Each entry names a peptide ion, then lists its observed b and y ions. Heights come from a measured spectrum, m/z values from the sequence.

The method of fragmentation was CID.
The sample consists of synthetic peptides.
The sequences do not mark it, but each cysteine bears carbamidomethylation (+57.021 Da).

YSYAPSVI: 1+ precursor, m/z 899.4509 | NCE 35
[414.166,30] b3
[415.255,908] y4
[485.203,61] b4
[486.292,151] y5
[582.256,40] b5
[649.356,91] y6
[669.288,50] b6
[768.356,999] b7

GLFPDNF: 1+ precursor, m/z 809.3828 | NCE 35
[280.129,20] y2
[318.181,10] b3
[492.209,999] y4
[530.261,30] b5
[639.277,260] y5
[644.304,140] b6

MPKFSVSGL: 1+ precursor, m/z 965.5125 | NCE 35
[276.155,10] y3
[357.195,70] b3
[375.224,10] y4
[462.256,70] y5
[504.264,190] b4
[591.296,130] b5
[609.324,90] y6
[690.364,939] b6
[737.419,999] y7
[777.396,579] b7
[834.472,480] y8

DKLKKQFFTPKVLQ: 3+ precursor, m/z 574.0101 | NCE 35
[243.158,20] b4 2+
[244.129,118] b2
[260.160,137] y2
[292.692,39] y5 2+
[307.205,20] b5 2+
[343.216,20] y6 2+
[357.213,137] b3
[371.235,78] b6 2+
[444.769,196] b7 2+
[485.308,98] b4
[487.324,137] y4
[518.303,333] b8 2+
[584.377,784] y5
[613.403,78] b5
[617.353,39] b10 2+
[618.361,196] y10 2+
[681.401,196] b11 2+
[682.408,314] y11 2+
[685.424,568] y6
[730.935,314] b12 2+
[738.951,686] y12 2+
[741.462,39] b6
[787.477,999] b13 2+
[832.493,274] y7
[888.530,39] b7
[979.561,118] y8
[1035.599,39] b8
[1136.646,59] b9

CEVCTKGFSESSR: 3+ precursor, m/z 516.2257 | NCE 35
[262.151,70] y2
[283.132,20] y5 2+
[290.081,140] b2
[349.183,70] y3
[389.149,110] b3
[449.225,50] y8 2+
[478.226,120] y4
[491.710,60] b8 2+
[499.749,90] y9 2+
[549.180,20] b4
[565.258,140] y5
[579.764,430] y10 2+
[629.298,999] y11 2+
[650.227,20] b5
[693.820,100] y12 2+
[712.326,40] y6
[769.348,130] y7

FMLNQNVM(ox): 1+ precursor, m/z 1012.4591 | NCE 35
[379.165,24] y3
[392.200,24] b3
[506.243,48] b4
[507.223,120] y4
[621.266,205] y5
[634.302,229] b5
[734.350,313] y6
[748.345,289] b6
[847.413,999] b7
[865.391,24] y7

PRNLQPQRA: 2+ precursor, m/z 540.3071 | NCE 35
[246.156,51] y2
[254.161,128] b2
[305.177,26] b5 2+
[353.703,26] b6 2+
[356.709,26] y6 2+
[368.204,154] b3
[413.730,128] y7 2+
[417.733,51] b7 2+
[471.267,435] y4
[481.288,256] b4
[491.781,179] y8 2+
[495.783,999] b8 2+
[599.326,256] y5
[609.347,973] b5
[706.399,51] b6
[712.410,179] y6
[826.453,435] y7
[834.458,51] b7
[982.554,26] y8

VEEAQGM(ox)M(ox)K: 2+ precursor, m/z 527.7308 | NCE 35
[229.118,326] b2
[294.148,43] y2
[358.161,239] b3
[413.675,130] y7 2+
[429.198,261] b4
[441.184,195] y3
[478.197,282] y8 2+
[498.205,999] y4
[557.257,130] b5
[626.264,369] y5
[697.301,348] y6
[826.343,977] y7
[908.349,43] b8
[955.386,87] y8

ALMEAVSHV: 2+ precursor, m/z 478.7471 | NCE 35
[185.128,240] b2
[255.145,100] y2
[256.645,20] y5 2+
[316.169,110] b3
[342.177,260] y3
[386.687,999] y7 2+
[420.208,799] b8 2+
[441.246,500] y4
[443.229,100] y8 2+
[445.212,190] b4
[512.283,290] y5
[516.249,220] b5
[615.317,210] b6
[641.325,440] y6
[702.349,80] b7
[772.366,869] y7
[839.408,519] b8

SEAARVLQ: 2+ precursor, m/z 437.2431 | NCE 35
[147.076,240] y1
[217.082,490] b2
[260.160,130] y2
[288.119,130] b3
[329.206,100] y6 2+
[359.229,170] y3
[364.208,60] b7 2+
[393.727,20] y7 2+
[515.330,220] y4
[586.367,240] y5
[614.326,130] b6
[657.404,999] y6
[727.410,669] b7

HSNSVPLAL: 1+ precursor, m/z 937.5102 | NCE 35
[339.141,89] b3
[413.276,285] y4
[426.173,54] b4
[512.344,36] y5
[525.242,999] b5
[622.294,18] b6
[713.419,36] y7
[735.378,285] b7
[800.451,36] y8
[806.416,856] b8

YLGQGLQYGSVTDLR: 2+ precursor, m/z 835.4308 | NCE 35
[277.155,50] b2
[288.203,160] y2
[334.176,30] b3
[403.230,90] y3
[462.235,70] b4
[504.278,330] y4
[519.256,100] b5
[576.306,20] y10 2+
[603.346,190] y5
[604.817,80] y11 2+
[632.340,150] b6
[668.846,110] y12 2+
[690.378,210] y6
[697.357,809] y13 2+
[747.400,859] y7
[753.899,70] y14 2+
[760.399,250] b7
[910.463,999] y8
[923.462,180] b8
[980.484,100] b9
[1038.521,789] y9
[1067.516,60] b10
[1151.605,220] y10
[1166.584,150] b11
[1208.627,579] y11
[1267.632,80] b12
[1336.686,20] y12
[1382.659,150] b13
[1393.707,150] y13
[1495.743,60] b14

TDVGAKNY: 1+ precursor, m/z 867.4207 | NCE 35
[296.124,40] y2
[373.172,20] b4
[424.219,150] y3
[444.209,320] b5
[495.256,60] y4
[552.278,210] y5
[572.304,559] b6
[651.346,999] y6
[686.347,779] b7
[766.373,30] y7

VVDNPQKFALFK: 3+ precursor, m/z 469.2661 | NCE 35
[199.144,90] b2
[489.792,40] y8 2+
[546.814,80] y9 2+
[604.327,999] y10 2+
[625.371,20] y5
[653.325,220] b6